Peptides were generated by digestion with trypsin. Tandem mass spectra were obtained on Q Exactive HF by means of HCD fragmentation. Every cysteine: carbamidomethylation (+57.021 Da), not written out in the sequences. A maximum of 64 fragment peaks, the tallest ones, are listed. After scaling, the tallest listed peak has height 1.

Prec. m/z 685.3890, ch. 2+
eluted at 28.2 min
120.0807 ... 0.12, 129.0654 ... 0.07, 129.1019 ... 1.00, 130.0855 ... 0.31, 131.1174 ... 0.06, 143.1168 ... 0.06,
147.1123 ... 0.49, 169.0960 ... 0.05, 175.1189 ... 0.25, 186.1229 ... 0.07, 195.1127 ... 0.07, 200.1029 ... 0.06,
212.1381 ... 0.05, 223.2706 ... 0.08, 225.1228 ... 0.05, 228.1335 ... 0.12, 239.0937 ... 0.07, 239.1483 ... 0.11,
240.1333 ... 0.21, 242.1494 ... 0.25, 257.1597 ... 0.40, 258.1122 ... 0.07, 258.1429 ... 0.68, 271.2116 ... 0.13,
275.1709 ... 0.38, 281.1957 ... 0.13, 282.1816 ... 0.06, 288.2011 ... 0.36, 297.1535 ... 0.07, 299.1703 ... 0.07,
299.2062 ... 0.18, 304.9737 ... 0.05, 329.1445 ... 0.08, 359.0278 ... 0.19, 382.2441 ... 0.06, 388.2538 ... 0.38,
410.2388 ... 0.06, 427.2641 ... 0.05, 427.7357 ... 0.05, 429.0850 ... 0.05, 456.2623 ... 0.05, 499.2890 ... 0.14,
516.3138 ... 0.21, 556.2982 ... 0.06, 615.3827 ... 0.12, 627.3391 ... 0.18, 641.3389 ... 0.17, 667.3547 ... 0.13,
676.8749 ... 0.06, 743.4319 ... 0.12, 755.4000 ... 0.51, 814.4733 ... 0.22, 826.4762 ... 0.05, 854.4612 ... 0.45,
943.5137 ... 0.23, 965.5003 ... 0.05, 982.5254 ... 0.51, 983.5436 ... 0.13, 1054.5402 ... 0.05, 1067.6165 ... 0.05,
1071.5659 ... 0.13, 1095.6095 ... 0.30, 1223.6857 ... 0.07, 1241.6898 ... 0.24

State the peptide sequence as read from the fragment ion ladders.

In neutral form, the 2+ precursor at m/z 685.3890 has a mass of 1368.763 Da.

Starting from water plus a proton (19.018), the y series reads from the C-terminus:
y1 147.1123: +128.0945 = K
y2 275.1709: +128.0586 = Q
y3 388.2538: +113.0829 = L/I
y4 516.3138: +128.0600 = Q
y5 615.3827: +99.0689 = V
y6 743.4319: +128.0492 = Q
y7 814.4733: +71.0414 = A
y8 943.5137: +129.0404 = E
y9 1071.5659: +128.0522 = Q
y11 1241.6898: +170.1239 = a gap that may be A + V, or G + L/I (this step gives no order)
Gap from the last y ion to MH+: 128.08 = K

The b ions, taken from the N-terminus, build up from a proton (1.007):
b2 186.1229: +185.1156 = a gap that may be G + K (this step gives no order)
b3 299.2062: +113.0833 = L/I
b4 427.2641: +128.0579 = Q
b5 556.2982: +129.0341 = E
b6 627.3391: +71.0409 = A
b7 755.4000: +128.0609 = Q
b8 854.4612: +99.0612 = V
b9 982.5254: +128.0642 = Q
b10 1095.6095: +113.0841 = L/I
b11 1223.6857: +128.0762 = Q
From the last b ion up to MH+ less water: 128.07 = K

Given the precursor mass, the b ion at 186.1229 and the y ion at 1241.6898 break bonds that are 57.03 apart: G

The matching peptide is KGIQEAQVQLQK; 1368.773 Da is its calculated mass. The ladders do not distinguish L from I.

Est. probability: 99%
Labelled peaks:
mz,ion
129.1019,y1-18
130.0855,y1-17
147.1123,y1
169.0960,b2-17
186.1229,b2
200.1029,AQ internal
228.1335,QV internal
242.1494,IQ internal
257.1597,y2-18
258.1429,y2-17
271.2116,a3
275.1709,y2
281.1957,b3-18
282.1816,b3-17
299.1703,GIQ internal
299.2062,b3
329.1445,QEA internal
388.2538,y3
410.2388,b4-17
427.2641,b4
427.7357,b8^2+
499.2890,y4-17
516.3138,y4
556.2982,b5
615.3827,y5
627.3391,b6
676.8749,prec-17^2+
743.4319,y6
755.4000,b7
814.4733,y7
826.4762,a8
854.4612,b8
943.5137,y8
965.5003,b9-17
982.5254,b9
1054.5402,y9-17
1067.6165,a10
1071.5659,y9
1095.6095,b10
1223.6857,b11
1241.6898,y11